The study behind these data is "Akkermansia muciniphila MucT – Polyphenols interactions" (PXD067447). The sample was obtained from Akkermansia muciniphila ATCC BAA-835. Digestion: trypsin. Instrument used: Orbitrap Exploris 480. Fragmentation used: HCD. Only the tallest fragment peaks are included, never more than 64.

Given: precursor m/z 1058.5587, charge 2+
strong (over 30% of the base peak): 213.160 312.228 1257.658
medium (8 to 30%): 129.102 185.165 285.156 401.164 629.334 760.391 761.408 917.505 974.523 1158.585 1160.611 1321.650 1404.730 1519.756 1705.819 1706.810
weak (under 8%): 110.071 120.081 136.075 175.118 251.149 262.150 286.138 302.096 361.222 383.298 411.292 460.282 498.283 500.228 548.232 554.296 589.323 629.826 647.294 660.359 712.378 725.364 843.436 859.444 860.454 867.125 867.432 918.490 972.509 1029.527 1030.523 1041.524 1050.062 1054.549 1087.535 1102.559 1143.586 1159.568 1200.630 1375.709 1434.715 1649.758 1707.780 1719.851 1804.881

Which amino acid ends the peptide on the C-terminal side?
Arginine (R).

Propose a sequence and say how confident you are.
VLVVGEDFPWGGVTAEVVSR
Estimated probability: 99%

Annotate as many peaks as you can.
imm. F 120.081
y1 175.118
a2 185.165
b2 213.160
y2 262.150
int VGE 286.138
int GED 302.096
b3 312.228
y3 361.222
a4 383.298
int VGED 401.164
b4 411.292
y4 460.282
y5 589.323
y12^2 629.334
y6 660.359
b7 712.378
y14^2 760.391
y7 761.408
b8 859.444
y9 917.505
y10 974.523
parent-17^2 1050.062
y11-17 1143.586
y11 1160.611
y12 1257.658
y13 1404.730
y14 1519.756
y16 1705.819
y16+i 1706.810
y17 1804.881

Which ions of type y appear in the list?
y1, y2, y3, y4, y5, y6, y7, y9, y10, y11, y12, y13, y14, y16 and y17.

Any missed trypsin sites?
Missed cleavages: none.